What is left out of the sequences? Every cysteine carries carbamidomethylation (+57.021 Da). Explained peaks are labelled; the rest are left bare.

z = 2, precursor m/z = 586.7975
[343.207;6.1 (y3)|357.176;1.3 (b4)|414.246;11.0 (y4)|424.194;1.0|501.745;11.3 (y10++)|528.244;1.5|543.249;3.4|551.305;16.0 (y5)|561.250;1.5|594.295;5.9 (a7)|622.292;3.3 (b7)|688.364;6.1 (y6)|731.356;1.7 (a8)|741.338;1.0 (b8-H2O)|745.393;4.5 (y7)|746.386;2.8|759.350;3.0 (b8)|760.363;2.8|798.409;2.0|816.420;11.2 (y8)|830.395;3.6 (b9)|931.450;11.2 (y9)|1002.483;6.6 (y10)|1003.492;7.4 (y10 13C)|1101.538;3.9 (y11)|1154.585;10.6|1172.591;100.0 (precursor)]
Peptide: AVADAGHHAPAR (prob. 0.99)
PTMs: none
Formula: C49H77N19O15
Precursor error: -3.6 ppm
Explained intensity: 89%
Bonds covered: 9 of 11
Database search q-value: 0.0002
Neutral mass: 1171.580 Da
Residues whose order the peaks leave open: P10-R12

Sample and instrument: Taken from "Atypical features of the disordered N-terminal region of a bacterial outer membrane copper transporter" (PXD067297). Sample species: Caulobacter vibrioides NA1000. The sample: strain: NA1000; medium: PYE. Enzymatic digestion was performed using trypsin. Instrument of acquisition: timsTOF Pro.